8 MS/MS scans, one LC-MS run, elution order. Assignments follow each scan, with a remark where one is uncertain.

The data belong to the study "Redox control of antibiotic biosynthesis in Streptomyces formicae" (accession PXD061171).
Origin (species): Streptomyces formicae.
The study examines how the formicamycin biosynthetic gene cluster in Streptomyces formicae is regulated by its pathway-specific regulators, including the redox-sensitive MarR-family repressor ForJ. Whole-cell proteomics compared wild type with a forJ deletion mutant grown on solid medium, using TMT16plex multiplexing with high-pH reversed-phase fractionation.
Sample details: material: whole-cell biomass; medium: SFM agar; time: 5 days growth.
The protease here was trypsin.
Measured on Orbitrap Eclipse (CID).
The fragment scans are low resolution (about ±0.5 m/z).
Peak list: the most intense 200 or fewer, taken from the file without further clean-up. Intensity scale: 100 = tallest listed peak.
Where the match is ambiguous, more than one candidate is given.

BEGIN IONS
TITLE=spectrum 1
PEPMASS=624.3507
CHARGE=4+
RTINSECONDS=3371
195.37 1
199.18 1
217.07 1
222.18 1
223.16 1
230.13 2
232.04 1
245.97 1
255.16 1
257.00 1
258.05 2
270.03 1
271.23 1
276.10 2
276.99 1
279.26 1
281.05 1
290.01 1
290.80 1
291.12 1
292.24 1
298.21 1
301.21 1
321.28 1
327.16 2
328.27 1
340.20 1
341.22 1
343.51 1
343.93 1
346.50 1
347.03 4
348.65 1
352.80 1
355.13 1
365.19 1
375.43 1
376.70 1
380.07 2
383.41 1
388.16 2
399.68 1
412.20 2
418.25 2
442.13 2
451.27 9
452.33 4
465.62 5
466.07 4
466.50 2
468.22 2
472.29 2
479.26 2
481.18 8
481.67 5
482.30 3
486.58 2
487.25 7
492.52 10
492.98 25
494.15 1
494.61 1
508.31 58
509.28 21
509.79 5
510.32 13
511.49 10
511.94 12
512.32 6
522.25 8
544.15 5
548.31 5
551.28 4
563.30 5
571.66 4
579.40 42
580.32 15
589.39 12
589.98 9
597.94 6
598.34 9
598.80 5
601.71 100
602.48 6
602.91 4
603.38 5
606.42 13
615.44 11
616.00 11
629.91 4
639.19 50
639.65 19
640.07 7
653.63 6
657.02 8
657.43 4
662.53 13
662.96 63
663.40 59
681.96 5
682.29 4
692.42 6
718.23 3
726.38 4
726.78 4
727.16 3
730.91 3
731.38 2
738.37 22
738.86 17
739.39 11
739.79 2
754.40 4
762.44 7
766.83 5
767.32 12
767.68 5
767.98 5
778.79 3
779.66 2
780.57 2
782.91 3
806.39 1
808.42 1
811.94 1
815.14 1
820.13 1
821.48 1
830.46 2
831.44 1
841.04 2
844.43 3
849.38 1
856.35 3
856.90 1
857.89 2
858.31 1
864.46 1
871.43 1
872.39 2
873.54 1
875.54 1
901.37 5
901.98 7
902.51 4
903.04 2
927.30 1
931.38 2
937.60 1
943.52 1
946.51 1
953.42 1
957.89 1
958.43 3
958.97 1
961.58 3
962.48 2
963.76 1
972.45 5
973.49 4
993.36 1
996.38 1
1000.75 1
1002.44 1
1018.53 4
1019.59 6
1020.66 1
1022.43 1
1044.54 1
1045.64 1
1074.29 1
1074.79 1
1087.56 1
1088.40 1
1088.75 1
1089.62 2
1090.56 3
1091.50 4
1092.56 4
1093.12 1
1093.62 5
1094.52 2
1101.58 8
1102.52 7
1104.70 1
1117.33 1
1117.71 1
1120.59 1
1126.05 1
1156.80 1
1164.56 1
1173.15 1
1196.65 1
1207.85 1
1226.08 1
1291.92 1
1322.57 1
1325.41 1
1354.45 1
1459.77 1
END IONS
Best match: [TMTpro]-HDEEDIK[TMTpro]GPGDLAGK[TMTpro] picked at isotope +1
Confidence: high
Runners-up: -
Elemental formula: C90[13C]21H180N22[15N]6O35
Theoretical neutral mass: 2492.3693 Da
Cleavages seen: 7 of 14
Matched peaks: b1 at 442.13 | y1 at 451.27 | y1+i at 452.33 | y7(2+) at 481.18 | b7(3+) at 492.98 | y2 at 508.31 | y2+i at 509.28 | y8(2+) at 509.79 | b8(3+) at 511.94 | y3 at 579.40 | y3+i at 580.32 | b11(3+) at 601.71 | b12(3+) at 639.19 | b13(3+) at 662.96 | y4 at 692.42 | b7(2+) at 738.37 | b8(2+) at 767.32 | y7 at 961.58 | y7+i at 962.48 | y8 at 1018.53

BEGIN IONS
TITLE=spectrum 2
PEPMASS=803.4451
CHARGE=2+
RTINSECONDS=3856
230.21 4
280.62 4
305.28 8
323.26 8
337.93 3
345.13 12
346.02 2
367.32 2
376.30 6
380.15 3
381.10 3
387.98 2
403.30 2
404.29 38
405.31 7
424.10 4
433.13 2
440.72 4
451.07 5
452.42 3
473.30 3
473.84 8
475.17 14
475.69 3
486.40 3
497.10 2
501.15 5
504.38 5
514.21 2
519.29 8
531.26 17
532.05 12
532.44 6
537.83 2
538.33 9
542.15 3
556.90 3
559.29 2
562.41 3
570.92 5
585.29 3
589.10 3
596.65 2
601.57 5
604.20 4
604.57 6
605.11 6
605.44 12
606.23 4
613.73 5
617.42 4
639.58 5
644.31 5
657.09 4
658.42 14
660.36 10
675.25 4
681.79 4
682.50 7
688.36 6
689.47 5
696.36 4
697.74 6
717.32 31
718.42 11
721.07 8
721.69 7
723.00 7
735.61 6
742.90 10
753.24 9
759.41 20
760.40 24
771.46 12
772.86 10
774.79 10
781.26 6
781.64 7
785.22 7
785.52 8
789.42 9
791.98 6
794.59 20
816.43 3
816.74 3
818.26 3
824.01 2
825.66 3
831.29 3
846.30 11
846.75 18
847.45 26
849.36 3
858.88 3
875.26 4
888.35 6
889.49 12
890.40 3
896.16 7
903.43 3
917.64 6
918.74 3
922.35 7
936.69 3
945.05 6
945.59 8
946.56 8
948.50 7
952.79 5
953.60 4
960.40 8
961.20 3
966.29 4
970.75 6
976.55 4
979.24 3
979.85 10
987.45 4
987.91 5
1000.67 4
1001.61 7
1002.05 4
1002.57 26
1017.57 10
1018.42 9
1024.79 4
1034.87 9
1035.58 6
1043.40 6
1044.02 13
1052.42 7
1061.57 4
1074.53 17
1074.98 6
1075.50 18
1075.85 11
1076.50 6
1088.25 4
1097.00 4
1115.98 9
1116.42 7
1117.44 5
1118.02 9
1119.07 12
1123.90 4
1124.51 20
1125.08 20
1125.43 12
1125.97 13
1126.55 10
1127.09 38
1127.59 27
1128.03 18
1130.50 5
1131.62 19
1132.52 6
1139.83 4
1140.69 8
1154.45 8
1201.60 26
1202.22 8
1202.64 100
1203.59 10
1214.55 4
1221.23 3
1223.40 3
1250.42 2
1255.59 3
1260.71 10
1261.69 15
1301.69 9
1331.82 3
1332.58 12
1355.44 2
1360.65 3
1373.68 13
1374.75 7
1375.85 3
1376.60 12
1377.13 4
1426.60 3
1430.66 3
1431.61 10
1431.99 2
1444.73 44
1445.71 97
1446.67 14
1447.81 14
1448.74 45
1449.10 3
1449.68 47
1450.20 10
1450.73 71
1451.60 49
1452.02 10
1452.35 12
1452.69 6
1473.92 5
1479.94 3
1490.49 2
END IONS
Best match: [TMTpro]-VAEIEVEGEAVR picked at isotope +1
Confidence: fairly high
Runners-up: -
Elemental formula: C63[13C]7H118N16[15N]2O24
Theoretical neutral mass: 1603.8742 Da
Cleavages seen: 10 of 11
Matched peaks: y3 at 345.13 | a1 at 376.30 | b1 at 404.29 | b1+i at 405.31 | b2 at 475.17 | y5-NH3 at 514.21 | y5 at 531.26 | y6 at 660.36 | b4 at 717.32 | b4+i at 718.42 | y7 at 759.41 | y8 at 888.35 | b6 at 945.59 | y9 at 1001.61 | b7 at 1074.53 | y10 at 1130.50 | b8 at 1131.62 | b8+i at 1132.52 | y11 at 1201.60 | b9 at 1260.71 | b11 at 1430.66

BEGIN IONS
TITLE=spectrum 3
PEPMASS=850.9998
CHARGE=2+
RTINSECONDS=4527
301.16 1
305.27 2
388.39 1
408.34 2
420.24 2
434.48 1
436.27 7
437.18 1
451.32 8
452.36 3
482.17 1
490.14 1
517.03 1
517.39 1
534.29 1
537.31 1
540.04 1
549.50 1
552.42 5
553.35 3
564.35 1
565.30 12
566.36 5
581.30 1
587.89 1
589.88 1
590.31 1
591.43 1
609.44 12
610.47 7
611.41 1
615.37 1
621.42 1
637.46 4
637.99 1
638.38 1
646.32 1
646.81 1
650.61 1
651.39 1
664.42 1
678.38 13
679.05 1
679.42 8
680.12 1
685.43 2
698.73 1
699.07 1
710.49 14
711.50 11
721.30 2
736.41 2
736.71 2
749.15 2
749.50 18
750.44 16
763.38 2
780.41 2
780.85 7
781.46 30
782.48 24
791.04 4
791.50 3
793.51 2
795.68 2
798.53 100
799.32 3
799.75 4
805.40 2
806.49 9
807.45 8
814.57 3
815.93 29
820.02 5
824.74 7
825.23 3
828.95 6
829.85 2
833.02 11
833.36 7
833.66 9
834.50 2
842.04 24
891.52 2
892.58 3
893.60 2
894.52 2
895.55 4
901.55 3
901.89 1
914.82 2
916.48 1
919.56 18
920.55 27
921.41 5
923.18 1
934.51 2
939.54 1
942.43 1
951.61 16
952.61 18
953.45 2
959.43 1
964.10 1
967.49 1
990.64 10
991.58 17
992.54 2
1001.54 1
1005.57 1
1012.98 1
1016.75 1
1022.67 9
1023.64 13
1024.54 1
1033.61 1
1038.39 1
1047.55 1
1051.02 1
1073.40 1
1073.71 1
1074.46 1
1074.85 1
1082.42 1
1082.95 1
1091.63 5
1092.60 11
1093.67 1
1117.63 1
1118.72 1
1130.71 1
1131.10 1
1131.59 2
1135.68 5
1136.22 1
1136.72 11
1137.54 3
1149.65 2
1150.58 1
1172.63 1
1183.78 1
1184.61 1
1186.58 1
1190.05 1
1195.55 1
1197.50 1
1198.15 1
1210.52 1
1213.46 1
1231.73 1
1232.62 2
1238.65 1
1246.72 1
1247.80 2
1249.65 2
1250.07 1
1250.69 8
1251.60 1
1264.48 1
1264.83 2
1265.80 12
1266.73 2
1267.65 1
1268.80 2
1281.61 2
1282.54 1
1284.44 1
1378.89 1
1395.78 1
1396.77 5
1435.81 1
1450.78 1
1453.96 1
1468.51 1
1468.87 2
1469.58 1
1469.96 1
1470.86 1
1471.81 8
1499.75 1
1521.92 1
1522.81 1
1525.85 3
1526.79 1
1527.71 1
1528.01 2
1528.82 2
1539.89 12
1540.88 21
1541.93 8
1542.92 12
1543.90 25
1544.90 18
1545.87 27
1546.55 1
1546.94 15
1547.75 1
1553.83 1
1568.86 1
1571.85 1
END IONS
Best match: [TMTpro]-MELAGIATGTK[TMTpro] picked at isotope +1
Confidence: high
Runners-up: -
Elemental formula: C62[13C]14H132N14[15N]4O22S
Theoretical neutral mass: 1698.9835 Da
Cleavages seen: 10 of 10
Matched peaks: b1 at 436.27 | b1+i at 437.18 | y1 at 451.32 | y1+i at 452.36 | y2 at 552.42 | b2 at 565.30 | b2+i at 566.36 | y3 at 609.44 | b3 at 678.38 | y4 at 710.49 | b4 at 749.50 | y5 at 781.46 | b5 at 806.49 | y6 at 894.52 | b6-H2O at 901.55 | b6 at 919.56 | y7-NH3 at 934.51 | y7 at 951.61 | b7 at 990.64 | y8 at 1022.67 | b8 at 1091.63 | y9 at 1135.68 | b10 at 1249.65

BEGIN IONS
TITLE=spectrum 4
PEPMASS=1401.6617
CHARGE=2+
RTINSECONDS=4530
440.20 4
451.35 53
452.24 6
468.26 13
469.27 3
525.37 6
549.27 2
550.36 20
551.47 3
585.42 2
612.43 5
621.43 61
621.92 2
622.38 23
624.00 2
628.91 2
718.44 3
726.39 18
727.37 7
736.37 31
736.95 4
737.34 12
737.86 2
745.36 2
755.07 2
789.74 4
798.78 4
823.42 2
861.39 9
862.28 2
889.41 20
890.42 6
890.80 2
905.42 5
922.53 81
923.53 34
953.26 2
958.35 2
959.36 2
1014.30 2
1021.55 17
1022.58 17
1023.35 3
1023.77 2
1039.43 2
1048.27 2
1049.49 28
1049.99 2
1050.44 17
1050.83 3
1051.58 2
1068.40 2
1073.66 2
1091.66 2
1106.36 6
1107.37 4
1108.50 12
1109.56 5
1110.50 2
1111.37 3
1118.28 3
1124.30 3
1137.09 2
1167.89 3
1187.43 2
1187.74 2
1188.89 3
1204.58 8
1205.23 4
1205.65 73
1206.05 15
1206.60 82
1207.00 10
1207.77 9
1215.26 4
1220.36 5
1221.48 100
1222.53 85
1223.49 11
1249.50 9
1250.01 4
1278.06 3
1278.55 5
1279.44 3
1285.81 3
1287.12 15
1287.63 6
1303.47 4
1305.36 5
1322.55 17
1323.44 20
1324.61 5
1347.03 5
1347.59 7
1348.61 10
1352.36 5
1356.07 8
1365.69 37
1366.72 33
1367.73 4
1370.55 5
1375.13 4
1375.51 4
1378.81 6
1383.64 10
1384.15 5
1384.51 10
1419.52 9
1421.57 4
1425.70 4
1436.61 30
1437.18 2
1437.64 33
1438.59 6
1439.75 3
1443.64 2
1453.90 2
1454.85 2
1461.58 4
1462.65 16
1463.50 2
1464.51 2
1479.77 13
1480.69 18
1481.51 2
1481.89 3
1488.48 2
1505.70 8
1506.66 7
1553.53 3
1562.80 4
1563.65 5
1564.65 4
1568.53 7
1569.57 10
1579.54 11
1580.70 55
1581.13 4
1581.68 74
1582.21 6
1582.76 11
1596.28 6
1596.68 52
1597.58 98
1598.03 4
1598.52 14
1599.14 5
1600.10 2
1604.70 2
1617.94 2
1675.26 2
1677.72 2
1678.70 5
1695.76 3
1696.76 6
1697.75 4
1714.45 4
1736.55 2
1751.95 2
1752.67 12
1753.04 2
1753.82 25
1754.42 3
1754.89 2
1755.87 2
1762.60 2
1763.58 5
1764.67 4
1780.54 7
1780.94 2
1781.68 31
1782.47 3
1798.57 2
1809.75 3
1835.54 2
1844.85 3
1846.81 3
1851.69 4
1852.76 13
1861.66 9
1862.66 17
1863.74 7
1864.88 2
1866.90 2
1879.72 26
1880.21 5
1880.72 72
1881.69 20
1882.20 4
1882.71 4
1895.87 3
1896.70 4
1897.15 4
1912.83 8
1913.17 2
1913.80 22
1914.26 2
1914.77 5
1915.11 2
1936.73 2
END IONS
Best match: [TMTpro]-YGSNYC[Carbamidomethyl]GDTNC[Carbamidomethyl]PSVWDAVK[TMTpro] picked at isotope +1
Confidence: fairly high
Runners-up: [TMTpro]-YGSNYC[Carbamidomethyl]GDTN[Deamidated]C[Carbamidomethyl]PSVWDAVK[TMTpro] [very low]
Elemental formula: C109[13C]14H183N27[15N]4O39S2
Theoretical neutral mass: 2800.3082 Da
Cleavages seen: 18 of 18
Matched peaks (first sequence): a1 at 440.20 | y1 at 451.35 | y1+i at 452.24 | b1 at 468.26 | b1+i at 469.27 | b2 at 525.37 | y2 at 550.36 | y2+i at 551.47 | b3 at 612.43 | y3 at 621.43 | y4-H2O at 718.44 | b4 at 726.39 | b4+i at 727.37 | y4 at 736.37 | a5 at 861.39 | b5 at 889.41 | b5+i at 890.42 | y5 at 922.53 | y5+i at 923.53 | y6 at 1021.55 | b6 at 1049.49 | y7 at 1108.50 | y7+i at 1109.56 | b8-NH3 at 1204.58 | y8 at 1205.65 | b8 at 1221.48 | b8+i at 1222.53 | b9 at 1322.55 | y9-NH3 at 1348.61 | y9 at 1365.69 | y9+i at 1366.72 | b10-NH3 at 1419.52 | b10 at 1436.61 | y10-NH3 at 1462.65 | y10-NH3+i at 1463.50 | y10 at 1479.77 | y11-H2O at 1562.80 | b11-NH3 at 1579.54 | y11 at 1580.70 | b11 at 1596.68 | y12 at 1695.76 | a13 or y13 at 1752.67 | b13-H2O at 1762.60 | b14-H2O at 1861.66 | b14-NH3 at 1862.66 | b14-NH3+i at 1863.74 | b14 at 1879.72 | y14-NH3 at 1895.87 | y14-NH3+i at 1896.70 | y14 at 1912.83

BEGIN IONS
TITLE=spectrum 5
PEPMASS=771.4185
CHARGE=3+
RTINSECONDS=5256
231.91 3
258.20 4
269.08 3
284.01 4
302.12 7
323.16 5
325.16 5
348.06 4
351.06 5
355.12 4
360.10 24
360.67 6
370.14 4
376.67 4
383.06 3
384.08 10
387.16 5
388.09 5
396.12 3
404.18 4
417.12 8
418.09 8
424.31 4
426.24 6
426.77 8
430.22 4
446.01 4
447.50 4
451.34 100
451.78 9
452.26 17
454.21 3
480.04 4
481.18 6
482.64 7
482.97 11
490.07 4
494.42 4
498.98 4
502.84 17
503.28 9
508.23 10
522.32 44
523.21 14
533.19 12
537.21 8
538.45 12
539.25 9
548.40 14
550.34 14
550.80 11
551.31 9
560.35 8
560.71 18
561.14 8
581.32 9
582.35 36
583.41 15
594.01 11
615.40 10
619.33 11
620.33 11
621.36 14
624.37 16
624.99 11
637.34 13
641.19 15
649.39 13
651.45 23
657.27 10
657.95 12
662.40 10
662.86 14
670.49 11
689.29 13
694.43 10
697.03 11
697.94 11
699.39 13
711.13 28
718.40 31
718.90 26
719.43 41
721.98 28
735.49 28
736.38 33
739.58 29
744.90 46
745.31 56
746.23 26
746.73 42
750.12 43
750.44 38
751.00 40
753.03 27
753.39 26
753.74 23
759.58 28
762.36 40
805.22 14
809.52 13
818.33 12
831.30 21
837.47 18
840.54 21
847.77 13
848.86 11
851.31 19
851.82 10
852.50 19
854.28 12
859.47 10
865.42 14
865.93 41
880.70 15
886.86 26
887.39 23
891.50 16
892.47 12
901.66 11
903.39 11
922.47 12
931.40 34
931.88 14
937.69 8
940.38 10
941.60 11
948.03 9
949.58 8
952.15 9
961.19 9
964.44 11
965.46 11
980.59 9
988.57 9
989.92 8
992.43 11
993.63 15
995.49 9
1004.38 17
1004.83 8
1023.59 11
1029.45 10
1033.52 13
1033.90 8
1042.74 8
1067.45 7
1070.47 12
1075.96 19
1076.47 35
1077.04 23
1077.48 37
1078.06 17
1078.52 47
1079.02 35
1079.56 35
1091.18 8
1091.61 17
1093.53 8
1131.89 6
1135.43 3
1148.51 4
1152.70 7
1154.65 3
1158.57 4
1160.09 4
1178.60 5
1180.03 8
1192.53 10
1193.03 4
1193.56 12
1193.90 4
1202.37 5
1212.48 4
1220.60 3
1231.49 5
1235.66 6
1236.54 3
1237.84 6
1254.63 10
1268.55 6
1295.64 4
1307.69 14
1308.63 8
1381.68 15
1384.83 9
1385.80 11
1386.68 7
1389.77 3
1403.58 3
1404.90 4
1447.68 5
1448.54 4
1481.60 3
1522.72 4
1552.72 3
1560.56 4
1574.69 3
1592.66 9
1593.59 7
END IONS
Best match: [TMTpro]-SGSDSLLIDDLTAHMK[TMTpro] picked at isotope +1
Confidence: high
Runners-up: -
Elemental formula: C87[13C]14H169N21[15N]4O33S
Theoretical neutral mass: 2310.2386 Da
Cleavages seen: 10 of 15
Matched peaks: y1 at 451.34 | a3 at 508.23 | y2 at 582.35 | y2+i at 583.41 | b4 at 651.45 | b11(2+) at 711.13 | y3 at 719.43 | y12(2+) at 831.30 | b6 at 851.31 | b14(2+) at 865.93 | y5 at 891.50 | b15(2+) at 931.40 | b7 at 964.44 | b8 at 1077.48 | b9 at 1192.53 | b10 at 1307.69 | b10+i at 1308.63

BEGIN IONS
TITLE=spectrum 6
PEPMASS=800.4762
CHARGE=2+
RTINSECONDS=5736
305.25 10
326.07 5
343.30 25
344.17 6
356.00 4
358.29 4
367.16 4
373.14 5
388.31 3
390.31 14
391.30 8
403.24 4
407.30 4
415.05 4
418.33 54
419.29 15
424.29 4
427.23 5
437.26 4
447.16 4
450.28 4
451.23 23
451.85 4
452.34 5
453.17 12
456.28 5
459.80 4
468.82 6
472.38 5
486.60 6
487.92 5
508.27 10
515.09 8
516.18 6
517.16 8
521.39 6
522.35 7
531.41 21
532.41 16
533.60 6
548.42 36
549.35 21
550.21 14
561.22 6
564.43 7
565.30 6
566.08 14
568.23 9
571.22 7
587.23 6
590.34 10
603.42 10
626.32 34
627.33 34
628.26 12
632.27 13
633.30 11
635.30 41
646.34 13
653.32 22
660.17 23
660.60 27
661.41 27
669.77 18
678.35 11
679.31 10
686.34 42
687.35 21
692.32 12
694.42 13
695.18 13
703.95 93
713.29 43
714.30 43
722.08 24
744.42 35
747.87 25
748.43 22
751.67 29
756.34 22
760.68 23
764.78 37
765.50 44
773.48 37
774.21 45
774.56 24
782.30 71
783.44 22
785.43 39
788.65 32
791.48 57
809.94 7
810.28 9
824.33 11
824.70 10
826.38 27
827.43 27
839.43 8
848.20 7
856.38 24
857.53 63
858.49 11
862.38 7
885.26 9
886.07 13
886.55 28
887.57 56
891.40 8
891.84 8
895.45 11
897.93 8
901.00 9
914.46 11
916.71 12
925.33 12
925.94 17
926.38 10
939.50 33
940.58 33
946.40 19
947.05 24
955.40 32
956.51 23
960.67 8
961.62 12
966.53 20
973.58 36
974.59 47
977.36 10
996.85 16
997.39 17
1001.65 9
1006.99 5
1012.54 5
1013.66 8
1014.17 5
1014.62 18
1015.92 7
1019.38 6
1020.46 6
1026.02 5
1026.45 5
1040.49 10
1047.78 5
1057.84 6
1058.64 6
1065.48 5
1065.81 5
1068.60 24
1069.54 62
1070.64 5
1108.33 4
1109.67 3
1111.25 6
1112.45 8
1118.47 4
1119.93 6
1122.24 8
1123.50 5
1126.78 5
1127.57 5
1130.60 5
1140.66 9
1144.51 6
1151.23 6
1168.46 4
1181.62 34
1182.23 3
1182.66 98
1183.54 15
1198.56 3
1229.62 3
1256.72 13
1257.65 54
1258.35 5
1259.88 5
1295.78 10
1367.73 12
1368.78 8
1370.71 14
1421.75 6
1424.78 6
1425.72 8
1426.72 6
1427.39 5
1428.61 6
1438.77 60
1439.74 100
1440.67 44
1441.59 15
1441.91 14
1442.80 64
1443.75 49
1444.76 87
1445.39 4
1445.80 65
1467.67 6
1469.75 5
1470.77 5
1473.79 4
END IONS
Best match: [TMTpro]-LLELLSPGEPAR picked at isotope +1
Confidence: fairly high
Runners-up: -
Elemental formula: C66[13C]7H124N16[15N]2O21
Theoretical neutral mass: 1597.9364 Da
Cleavages seen: 9 of 11
Matched peaks: y3 at 343.30 | a1 at 390.31 | b1 at 418.33 | b1+i at 419.29 | y4 at 472.38 | b2 at 531.41 | y6 at 626.32 | a3 at 632.27 | b3 at 660.60 | y7 at 713.29 | b4 at 773.48 | y8 at 826.38 | b5 at 886.55 | y9 at 939.50 | b6 at 973.58 | y10 at 1068.60 | b8-H2O at 1109.67 | b8 at 1127.57 | y11 at 1181.62 | b9 at 1256.72 | b11 at 1424.78

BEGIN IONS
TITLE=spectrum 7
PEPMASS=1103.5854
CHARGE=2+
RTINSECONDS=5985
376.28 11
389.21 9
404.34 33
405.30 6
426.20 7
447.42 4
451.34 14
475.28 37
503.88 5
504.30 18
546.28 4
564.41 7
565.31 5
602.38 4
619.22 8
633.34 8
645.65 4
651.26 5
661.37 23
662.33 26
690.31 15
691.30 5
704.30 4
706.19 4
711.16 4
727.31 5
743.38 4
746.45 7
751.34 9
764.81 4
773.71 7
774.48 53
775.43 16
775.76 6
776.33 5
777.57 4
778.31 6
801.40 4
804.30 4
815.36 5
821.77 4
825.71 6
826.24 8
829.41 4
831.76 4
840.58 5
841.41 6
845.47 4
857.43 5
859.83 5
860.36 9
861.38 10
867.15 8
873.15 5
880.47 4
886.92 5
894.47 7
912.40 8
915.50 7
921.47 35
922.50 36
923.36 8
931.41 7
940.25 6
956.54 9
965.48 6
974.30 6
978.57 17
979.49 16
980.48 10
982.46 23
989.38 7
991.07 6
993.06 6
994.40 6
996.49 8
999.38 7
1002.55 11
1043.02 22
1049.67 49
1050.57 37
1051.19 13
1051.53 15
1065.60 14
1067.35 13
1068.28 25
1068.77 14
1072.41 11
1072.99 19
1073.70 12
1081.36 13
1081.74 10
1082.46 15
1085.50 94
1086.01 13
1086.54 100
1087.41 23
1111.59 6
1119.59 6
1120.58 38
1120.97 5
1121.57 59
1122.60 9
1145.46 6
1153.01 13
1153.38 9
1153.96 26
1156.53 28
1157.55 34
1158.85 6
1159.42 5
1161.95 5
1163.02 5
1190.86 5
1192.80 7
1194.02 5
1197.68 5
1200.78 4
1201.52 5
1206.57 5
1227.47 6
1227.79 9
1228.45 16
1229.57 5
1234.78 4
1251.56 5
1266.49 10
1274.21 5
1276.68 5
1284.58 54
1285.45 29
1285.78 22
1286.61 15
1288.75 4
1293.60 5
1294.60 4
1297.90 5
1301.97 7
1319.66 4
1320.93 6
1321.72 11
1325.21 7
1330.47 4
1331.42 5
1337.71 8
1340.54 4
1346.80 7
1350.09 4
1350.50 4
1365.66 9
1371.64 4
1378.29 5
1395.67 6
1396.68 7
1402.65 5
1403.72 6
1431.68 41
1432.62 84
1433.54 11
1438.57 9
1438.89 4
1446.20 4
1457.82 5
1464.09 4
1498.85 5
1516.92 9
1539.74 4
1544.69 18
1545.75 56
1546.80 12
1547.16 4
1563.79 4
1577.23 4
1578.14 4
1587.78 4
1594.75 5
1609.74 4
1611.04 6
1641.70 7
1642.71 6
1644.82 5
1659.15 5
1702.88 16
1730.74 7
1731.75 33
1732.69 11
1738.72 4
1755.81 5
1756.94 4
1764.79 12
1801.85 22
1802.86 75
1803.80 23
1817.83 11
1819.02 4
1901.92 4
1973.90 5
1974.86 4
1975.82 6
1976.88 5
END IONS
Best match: [TMTpro]-VAWLFGAAPQGLADDVDR picked at isotope +1
Confidence: low
Runners-up: [TMTpro]-VAWLFGAAPQ[Deamidated]GLADDVDR [low]
Matched peaks (first sequence): a1 at 376.28 | y3 at 389.21 | b1 at 404.34 | b1+i at 405.30 | b2 at 475.28 | y4 at 504.30 | y5 at 619.22 | a3 at 633.34 | b3 at 661.37 | y6 at 690.31 | y6+i at 691.30 | a4 at 746.45 | b4 at 774.48 | b4+i at 775.43 | y8 at 860.36 | b5 at 921.47 | b6 at 978.57 | b7 at 1049.67 | b7+i at 1050.57 | y10 at 1085.50 | b8 at 1120.58 | y11 at 1156.53 | y12 at 1227.47 | y13 at 1284.58 | y13+i at 1285.45 | y14 at 1431.68 | b12-NH3 at 1498.85 | y15 at 1544.69 | y16 at 1730.74 | y17 at 1801.85

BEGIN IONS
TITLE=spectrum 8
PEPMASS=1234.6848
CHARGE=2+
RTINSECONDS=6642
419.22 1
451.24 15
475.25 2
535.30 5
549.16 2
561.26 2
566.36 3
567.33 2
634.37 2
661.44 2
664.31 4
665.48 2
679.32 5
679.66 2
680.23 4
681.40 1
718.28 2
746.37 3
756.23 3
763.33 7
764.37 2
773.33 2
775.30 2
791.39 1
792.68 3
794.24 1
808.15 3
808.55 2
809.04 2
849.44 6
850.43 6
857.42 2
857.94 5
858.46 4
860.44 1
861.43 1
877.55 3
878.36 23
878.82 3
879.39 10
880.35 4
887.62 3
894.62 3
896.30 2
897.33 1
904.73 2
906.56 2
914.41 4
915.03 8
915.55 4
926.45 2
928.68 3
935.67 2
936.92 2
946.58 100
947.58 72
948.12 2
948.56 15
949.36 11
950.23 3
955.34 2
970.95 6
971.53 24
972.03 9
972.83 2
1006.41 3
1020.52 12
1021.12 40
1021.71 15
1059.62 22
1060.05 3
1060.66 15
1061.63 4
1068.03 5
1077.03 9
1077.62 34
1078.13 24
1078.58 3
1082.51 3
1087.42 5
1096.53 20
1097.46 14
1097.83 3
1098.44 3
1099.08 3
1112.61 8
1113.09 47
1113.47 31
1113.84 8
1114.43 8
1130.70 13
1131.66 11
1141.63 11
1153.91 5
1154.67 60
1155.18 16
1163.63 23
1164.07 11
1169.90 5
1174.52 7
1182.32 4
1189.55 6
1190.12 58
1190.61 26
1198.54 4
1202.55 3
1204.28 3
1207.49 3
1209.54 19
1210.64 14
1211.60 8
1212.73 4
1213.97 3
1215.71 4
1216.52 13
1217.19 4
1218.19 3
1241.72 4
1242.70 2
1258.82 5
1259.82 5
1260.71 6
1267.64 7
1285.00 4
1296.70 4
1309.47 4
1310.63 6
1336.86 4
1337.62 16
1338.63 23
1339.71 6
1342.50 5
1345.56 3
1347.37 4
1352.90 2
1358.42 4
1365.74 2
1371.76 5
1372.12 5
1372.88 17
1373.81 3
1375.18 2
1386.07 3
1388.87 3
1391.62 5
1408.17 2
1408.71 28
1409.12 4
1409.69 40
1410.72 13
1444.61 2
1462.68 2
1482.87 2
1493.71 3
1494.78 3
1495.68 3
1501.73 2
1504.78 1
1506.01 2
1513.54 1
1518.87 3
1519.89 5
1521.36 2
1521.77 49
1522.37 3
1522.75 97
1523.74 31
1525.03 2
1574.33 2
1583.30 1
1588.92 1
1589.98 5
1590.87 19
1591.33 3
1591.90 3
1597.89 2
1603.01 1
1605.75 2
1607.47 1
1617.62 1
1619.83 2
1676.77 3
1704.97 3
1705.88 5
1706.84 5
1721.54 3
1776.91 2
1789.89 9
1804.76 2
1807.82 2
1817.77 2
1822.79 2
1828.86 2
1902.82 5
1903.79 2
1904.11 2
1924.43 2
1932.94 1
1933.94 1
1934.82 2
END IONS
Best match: [TMTpro]-DDEVDAFLQ[Deamidated]ALPGILDK[TMTpro]
Confidence: low
Runners-up: [TMTpro]-DDEVDAFLQALPGILDK[TMTpro] picked at isotope +1 [very low]
Matched peaks (first sequence): y1 at 451.24 | b2 at 535.30 | y2 at 566.36 | y3-H2O at 661.44 | b3 at 664.31 | b3+i at 665.48 | b4 at 763.33 | b4+i at 764.37 | y5 at 849.44 | b5 at 878.36 | y6 at 946.58 | y6+i at 947.58 | y7 at 1059.62 | b7 at 1096.53 | b7+i at 1097.46 | y8-H2O at 1112.61 | y8 at 1130.70 | y8+i at 1131.66 | b8 at 1209.54 | b8+i at 1210.64 | y9-H2O at 1241.72 | y9 at 1259.82 | a9 at 1310.63 | b9 at 1338.63 | b9+i at 1339.71 | y10 at 1372.88 | y10+i at 1373.81 | b10-H2O at 1391.62 | b10 at 1409.69 | b10+i at 1410.72 | y11 at 1519.89 | b11 at 1522.75 | b11+i at 1523.74 | y12 at 1590.87 | b12 at 1619.83 | b13 at 1676.77 | y13 at 1705.88 | y13+i at 1706.84 | b14 at 1789.89